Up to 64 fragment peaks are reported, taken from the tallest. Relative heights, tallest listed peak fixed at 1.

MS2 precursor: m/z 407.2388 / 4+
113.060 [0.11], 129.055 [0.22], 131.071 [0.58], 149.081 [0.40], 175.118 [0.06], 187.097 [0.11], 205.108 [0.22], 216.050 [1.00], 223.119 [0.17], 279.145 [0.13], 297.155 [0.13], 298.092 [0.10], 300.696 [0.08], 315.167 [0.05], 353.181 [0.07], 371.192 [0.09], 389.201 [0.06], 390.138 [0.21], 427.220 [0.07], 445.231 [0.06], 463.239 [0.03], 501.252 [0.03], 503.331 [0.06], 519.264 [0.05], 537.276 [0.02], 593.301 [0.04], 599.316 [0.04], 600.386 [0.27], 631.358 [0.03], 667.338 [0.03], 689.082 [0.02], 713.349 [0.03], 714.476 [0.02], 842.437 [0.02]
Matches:
  AERIENSLLPSLKR (confidence 90%)
Elemental formula: C70H124N22O22
Precursor error: +0.0 ppm
Matched intensity: 12%
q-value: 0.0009
From protein: 60S ribosomal protein L38 (PF3D7_1130100, Q8II62)
Taxon: Plasmodium falciparum
Neutral mass: 1624.926 Da
Order taken from the database: A1-E5, S7-L9, S11-K13
Ions assigned: 600.386 -> y5, 300.696 -> y5²⁺, 503.331 -> y4, 175.118 -> y1, 599.316 -> b5, 713.349 -> b6

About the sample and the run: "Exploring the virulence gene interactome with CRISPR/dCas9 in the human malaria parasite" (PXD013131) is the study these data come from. Sample source (organism): Plasmodium falciparum 3D7. Recorded for this sample: strain: 3D7. Digestion protease: trypsin. Measured on Q Exactive HF-X (HCD).